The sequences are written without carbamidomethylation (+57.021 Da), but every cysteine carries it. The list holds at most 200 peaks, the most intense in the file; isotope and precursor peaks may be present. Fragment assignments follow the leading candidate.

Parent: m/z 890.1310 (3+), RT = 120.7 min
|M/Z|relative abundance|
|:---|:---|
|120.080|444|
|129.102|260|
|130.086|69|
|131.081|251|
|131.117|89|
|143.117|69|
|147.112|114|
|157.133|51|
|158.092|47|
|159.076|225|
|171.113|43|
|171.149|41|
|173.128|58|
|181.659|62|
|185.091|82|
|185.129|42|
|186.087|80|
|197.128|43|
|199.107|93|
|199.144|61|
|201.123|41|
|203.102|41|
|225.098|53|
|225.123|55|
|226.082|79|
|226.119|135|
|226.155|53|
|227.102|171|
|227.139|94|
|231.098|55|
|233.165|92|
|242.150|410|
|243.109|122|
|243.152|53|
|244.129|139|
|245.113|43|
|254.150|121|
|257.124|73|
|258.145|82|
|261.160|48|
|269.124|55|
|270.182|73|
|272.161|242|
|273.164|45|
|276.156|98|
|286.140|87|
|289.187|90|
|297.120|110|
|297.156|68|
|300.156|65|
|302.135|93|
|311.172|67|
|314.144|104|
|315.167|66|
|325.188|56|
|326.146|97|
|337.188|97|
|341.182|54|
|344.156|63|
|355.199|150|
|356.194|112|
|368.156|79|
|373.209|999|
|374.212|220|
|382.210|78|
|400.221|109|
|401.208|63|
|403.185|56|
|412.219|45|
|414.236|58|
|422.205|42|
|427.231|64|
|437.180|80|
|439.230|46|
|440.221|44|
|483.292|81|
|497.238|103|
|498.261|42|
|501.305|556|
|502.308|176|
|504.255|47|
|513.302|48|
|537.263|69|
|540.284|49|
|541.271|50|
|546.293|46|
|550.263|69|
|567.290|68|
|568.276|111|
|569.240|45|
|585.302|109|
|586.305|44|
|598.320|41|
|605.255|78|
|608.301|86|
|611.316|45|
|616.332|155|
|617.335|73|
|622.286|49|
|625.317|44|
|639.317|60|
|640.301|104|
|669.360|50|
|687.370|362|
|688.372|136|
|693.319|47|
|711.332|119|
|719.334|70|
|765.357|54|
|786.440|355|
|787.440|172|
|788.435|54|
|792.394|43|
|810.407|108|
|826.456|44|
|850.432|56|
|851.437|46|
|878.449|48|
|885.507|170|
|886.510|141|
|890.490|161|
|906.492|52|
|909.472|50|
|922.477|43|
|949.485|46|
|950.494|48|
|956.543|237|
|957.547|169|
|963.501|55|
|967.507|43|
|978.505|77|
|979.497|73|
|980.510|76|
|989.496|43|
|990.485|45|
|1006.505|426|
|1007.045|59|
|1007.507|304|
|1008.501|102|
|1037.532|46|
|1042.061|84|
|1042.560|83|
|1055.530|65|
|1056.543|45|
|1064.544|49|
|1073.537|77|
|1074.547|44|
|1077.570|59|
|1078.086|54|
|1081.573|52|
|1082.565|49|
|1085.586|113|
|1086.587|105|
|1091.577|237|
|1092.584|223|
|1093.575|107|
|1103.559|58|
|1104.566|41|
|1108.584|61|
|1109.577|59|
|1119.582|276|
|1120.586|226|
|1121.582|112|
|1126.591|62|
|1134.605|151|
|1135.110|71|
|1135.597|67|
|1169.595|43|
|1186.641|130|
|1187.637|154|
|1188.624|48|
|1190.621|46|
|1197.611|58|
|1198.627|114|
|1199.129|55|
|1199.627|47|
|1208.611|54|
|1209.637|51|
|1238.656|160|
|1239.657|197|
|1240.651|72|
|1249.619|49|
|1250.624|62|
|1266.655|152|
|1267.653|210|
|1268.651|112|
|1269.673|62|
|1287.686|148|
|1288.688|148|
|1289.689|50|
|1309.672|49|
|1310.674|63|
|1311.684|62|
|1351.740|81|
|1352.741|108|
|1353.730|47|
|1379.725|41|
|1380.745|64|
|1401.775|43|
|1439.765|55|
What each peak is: no assignments
Sequence: unassigned

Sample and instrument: Source species: Mycobacterium tuberculosis H37Rv. Enzymatic digestion was performed using trypsin. Note that the instrument was Orbitrap Eclipse.